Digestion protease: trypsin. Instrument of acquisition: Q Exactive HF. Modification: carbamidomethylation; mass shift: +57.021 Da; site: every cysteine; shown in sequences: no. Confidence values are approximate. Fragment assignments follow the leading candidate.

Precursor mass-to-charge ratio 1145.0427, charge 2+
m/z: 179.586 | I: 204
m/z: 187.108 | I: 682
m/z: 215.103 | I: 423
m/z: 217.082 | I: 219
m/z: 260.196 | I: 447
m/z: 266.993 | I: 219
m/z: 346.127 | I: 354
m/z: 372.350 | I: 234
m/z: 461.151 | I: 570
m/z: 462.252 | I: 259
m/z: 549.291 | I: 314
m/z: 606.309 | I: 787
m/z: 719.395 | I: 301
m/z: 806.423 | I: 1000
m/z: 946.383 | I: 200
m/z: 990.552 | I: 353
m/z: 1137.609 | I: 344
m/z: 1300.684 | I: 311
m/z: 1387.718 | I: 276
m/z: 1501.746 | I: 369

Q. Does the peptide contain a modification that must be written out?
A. Yes, this peptide has propionylation on K12.

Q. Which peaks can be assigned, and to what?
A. {"y2 +LK": 260.196, "y4 +SD": 462.252, "y5 +S": 549.291, "y6 +G": 606.309, "y7 +L": 719.395, "y8 +S": 806.423, "y9 +K(+56.03)": 990.552, "y10 +F": 1137.609, "y11 +Y": 1300.684, "y12 +S": 1387.718, "y13 +N": 1501.746, "b2 +DV": 215.103, "a2": 187.108, "internal TD": 217.082, "internal TDE": 346.127, "internal TDED": 461.151}

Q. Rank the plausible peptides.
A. DVTDEDLNSYFK(+56.03)SLGSSDLK [0.90]

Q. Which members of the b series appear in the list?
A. b2.